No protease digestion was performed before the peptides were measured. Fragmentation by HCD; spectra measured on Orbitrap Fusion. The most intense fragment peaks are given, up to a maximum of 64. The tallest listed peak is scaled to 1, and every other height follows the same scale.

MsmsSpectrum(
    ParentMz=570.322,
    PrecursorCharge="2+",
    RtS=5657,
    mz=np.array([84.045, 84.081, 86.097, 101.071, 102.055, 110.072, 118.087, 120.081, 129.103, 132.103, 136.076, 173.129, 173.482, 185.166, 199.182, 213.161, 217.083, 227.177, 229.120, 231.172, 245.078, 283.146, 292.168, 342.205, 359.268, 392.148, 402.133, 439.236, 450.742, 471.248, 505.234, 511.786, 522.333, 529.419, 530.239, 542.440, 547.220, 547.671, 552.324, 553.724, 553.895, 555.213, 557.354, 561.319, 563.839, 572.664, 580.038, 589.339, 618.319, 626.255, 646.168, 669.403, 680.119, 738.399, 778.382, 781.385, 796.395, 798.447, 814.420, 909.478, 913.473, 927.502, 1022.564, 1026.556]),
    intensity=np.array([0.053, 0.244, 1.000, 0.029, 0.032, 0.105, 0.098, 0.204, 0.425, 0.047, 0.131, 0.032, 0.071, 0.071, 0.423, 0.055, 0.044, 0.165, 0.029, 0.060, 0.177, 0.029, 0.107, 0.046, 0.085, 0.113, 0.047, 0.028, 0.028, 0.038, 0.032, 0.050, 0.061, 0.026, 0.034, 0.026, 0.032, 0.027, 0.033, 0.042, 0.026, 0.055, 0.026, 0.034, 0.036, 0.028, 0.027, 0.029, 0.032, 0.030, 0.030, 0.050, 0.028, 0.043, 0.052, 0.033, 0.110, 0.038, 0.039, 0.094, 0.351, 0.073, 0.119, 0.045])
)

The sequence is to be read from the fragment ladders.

For the precursor at m/z 570.322 in charge state 2+, the neutral mass is 1138.629 Da.

From the C-terminus, the y series, with water plus one proton (19.018) as its origin:
y1 118.087: +99.069 = V
y2 231.172: +113.085 = L/I
y3 359.268: +128.096 = K
y4 522.333: +163.065 = Y
y5 669.403: +147.070 = F
y6 798.447: +129.044 = E
y7 913.473: +115.026 = D
y8 1026.556: +113.083 = L/I
Mass difference, last y ion to MH+: 113.08 = L/I

From the N-terminus, the b series, with one proton (1.007) as its origin:
b2 227.177: +226.170 = possibly L/I + L/I
b3 342.205: +115.028 = D
b4 471.248: +129.043 = E
b5 618.319: +147.071 = F
b6 781.385: +163.066 = Y
b7 909.478: +128.093 = K
b8 1022.564: +113.086 = L/I
Going from the last b ion to the whole peptide (MH+ minus water): 99.06 = V

It matches LLDEFYKLV, which is 1138.627 Da by calculation. Note that the steps do not separate L from I.

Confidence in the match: 99%
Peaks accounted for: Imm-L/I = 86.10, a2 = 199.18, y7 = 913.47, Imm-K-NH3 = 84.08, Imm-F = 120.08, int(DE) = 245.08, b2 = 227.18, Imm-Y = 136.08, b8 = 1022.56, int(DEF) = 392.15, int(YK) = 292.17, y1 = 118.09, b7 = 909.48, y3 = 359.27, y4 = 522.33, y2 = 231.17, y2-H2O = 213.16, int(DEFY) = 555.21, Imm-E-H2O = 84.05, y5 = 669.40, b8(2+) = 511.79, b3 = 342.21, y8 = 1026.56, int(DE-CO) = 217.08, y6 = 798.45, b4 = 471.25, p-H2O(2+) = 561.32, int(FYKL) = 552.32, b6 = 781.39, int(LDEF) = 505.23, b5 = 618.32, Imm-E = 102.06, int(LD) = 229.12, int(FYK) = 439.24